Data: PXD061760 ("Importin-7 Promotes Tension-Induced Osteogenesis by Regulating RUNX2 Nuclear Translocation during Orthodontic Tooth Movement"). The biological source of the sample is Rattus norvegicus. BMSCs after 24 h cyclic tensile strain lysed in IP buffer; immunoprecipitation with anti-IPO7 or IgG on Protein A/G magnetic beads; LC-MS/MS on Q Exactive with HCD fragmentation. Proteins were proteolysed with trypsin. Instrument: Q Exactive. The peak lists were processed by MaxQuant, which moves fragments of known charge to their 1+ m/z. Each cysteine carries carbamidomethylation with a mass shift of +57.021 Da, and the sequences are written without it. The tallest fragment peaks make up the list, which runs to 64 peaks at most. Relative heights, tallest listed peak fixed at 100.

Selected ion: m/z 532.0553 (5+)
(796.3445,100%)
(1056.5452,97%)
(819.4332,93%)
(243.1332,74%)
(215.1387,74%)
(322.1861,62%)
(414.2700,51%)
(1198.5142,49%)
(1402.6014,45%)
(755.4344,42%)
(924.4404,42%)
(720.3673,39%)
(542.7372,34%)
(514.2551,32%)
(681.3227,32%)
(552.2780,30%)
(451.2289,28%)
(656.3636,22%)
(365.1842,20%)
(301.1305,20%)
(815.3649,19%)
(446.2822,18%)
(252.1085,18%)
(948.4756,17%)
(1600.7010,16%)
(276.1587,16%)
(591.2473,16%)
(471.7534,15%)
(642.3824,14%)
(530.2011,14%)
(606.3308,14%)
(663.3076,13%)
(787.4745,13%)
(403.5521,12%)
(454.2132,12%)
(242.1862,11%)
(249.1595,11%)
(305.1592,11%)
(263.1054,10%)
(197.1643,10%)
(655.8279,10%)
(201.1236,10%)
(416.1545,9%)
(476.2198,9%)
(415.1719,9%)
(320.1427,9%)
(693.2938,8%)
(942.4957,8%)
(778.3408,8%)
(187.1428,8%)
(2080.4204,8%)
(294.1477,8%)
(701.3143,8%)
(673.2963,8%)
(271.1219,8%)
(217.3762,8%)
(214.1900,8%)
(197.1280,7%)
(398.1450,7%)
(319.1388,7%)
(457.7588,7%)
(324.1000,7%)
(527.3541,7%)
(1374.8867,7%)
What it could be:
1) KLTALDYHNPTGFNCKDETEFR	0.99
Modified residues: only the fixed ones; Chemical formula: C116H174N32O38S; Monoisotopic mass: 2655.2388 Da; Neutral mass: 2655.240 Da; Order taken from the database: K1-L2, T3-A4, Y7-H8, P10-T11, F21-R22
Explained peaks: y2+ +FR (322.1861); y3+ +E (451.2289); y4+ +T (552.2780); y5+ +E (681.3227); y6+ +D (796.3445); y7+ +K (924.4404); y8++ +C (542.7372); y9+ +N (1198.5142); y10++ +F (673.2963); y11+ +G (1402.6014); y13+ +PT (1600.7010); b2+ +KL (242.1862); b4+ +TA (414.2700); b5+ +L (527.3541); b6+ +D (642.3824); b8+ +YH (942.4957); b8++ (471.7534); b9+ +N (1056.5452); y2-NH3+ (305.1592); y5-H2O+ (663.3076); y6-H2O+ (778.3408); y7-NH3++ (454.2132); y9-NH3++ (591.2473); y11-NH3++ (693.2938); a2+ (214.1900); internal LT-CO (187.1428); internal LT-H2O (197.1280); internal LT (215.1387); internal HN (252.1085); internal YH (301.1305); internal GFN (319.1388); internal YHN (415.1719); internal DYH (416.1545); internal DYHN (530.2011)